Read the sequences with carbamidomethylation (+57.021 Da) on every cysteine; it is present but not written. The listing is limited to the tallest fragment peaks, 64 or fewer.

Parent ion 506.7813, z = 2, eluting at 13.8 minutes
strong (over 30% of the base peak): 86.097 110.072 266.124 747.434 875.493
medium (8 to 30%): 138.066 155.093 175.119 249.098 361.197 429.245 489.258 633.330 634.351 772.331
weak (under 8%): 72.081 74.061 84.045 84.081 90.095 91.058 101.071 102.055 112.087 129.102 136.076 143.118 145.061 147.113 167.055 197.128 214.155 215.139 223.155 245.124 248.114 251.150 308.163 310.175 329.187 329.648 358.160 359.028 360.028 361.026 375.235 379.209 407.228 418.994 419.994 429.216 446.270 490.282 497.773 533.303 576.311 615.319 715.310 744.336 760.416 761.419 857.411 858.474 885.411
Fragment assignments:
175.119 → y1 +R
375.235 → y3 +LS
446.270 → y4 +A
533.303 → y5 +S
634.351 → y6 +T
747.434 → y7 +L
875.493 → y8 +Q
266.124 → b2 +HQ
379.209 → b3 +L
245.124 → y2-17
429.245 → y4-17
858.474 → y8-17
248.114 → b2-18
249.098 → b2-17
361.197 → b3-18
497.773 → prec-18(2+)
197.128 → internal-LT-18
215.139 → internal-LT
74.061 → immonium T
84.045 → immonium Q-17
86.097 → immonium L/I
101.071 → immonium Q
110.072 → immonium H
112.087 → immonium R-17
Shortlist: {"HQLTSALSR": 0.99}
Elemental formula: C42H73N15O14
Calculated monoisotopic mass: 1011.5461 Da
Mass error: +1.9 ppm
Intensity explained: 66%
Backbone bonds with an ion: 7 of 8
Protein: Low-density lipoprotein receptor-related protein 12 (LRP12, Q9Y561)
Residues the ladder does not order: L7-S8

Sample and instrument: The sample was obtained from Homo sapiens. Conditions of this sample: strain: A549; material: cells; treatment: TNF-alpha; extract: FLAG-TNF receptor complex pull-down, in-gel digestion; method: SILAC labelling; fraction: 3. The peptides result from digestion with trypsin. The method of fragmentation was HCD.